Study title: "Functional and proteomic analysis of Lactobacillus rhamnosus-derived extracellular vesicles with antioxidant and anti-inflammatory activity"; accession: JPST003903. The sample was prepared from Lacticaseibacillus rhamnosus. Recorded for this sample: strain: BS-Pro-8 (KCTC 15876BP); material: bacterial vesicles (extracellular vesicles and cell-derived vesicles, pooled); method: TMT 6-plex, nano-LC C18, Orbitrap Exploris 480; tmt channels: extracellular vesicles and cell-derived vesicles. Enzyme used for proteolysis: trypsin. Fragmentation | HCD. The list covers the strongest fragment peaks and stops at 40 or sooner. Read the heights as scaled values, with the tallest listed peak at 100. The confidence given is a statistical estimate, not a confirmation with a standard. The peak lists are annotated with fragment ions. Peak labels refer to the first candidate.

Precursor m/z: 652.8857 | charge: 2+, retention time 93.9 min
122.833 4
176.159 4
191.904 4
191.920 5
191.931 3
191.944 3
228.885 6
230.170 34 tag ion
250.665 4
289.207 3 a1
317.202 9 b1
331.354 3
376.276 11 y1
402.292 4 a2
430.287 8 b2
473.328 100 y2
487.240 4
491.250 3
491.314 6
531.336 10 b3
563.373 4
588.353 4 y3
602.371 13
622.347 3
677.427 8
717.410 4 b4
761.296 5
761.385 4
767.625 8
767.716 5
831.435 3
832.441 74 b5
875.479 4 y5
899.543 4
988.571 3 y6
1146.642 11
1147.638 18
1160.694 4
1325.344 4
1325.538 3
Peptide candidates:
1. [TMT6plex]-SLTWDPK[TMT6plex] (confident)
Modified residues: a TMT 6/10/11-plex tag on the N-terminus and a TMT 6/10/11-plex tag on K7
Intensity explained: 65%
Bonds covered: 6 of 6
Measured neutral mass: 1303.757 Da
Cleavage: one end was not made by the enzyme